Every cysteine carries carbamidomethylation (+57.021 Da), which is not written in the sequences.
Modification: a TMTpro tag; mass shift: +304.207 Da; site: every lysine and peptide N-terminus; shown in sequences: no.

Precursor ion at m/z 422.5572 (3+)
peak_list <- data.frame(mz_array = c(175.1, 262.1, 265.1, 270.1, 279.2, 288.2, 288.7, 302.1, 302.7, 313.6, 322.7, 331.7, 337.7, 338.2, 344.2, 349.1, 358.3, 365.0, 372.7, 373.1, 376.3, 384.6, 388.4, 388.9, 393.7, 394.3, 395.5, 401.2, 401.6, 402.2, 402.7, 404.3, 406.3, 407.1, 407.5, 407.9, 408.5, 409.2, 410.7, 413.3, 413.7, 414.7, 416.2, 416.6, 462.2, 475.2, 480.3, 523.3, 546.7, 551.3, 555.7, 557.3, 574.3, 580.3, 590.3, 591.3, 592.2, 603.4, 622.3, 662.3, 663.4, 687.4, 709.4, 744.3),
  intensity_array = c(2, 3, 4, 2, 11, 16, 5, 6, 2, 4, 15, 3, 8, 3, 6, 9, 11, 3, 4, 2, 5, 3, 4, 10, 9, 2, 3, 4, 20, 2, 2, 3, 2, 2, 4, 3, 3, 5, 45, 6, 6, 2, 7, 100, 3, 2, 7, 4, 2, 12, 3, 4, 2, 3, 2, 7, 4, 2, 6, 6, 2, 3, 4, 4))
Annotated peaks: 409.2: y3 +YAR, 480.3: y4 +A, 551.3: y5 +A, 622.3: y6 +A, 709.4: y7 +S, 557.3: b2 +DH, 279.2: b2^2, 322.7: b3^2 +S, 358.3: b4^2 +A, 393.7: b5^2 +A, 349.1: b4-18^2, 416.6: precursor-18^3
Peptide matches:
- DHSAAAYAR 98%
Modifications: only the fixed ones
Formula: C48[13C]7H85N15[15N]2O17
Precursor mass error: +1.0 ppm
Share of listed intensity explained: 43%
Backbone bonds with an ion: 5 of 8
Protein match: L-fuco-beta-pyranose dehydrogenase (KY5_1356c, A0A291Q4I1)
Protein positions: 117-125
Organism: Streptomyces formicae
Observed mass: 1264.650 Da
Order not fixed by the main ion series: D1-H2, Y7-R9

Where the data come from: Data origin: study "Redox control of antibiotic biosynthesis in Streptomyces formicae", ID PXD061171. Sample origin: Streptomyces formicae. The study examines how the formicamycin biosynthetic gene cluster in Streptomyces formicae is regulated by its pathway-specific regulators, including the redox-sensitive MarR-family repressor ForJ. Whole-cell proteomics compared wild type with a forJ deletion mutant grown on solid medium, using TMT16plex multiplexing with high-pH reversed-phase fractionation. Sample details: material: whole-cell biomass; medium: SFM agar; time: 5 days growth. For digestion, trypsin was used. Spectra were recorded on Orbitrap Eclipse using CID fragmentation. Fragment masses are of low resolution, good to about 0.5 m/z.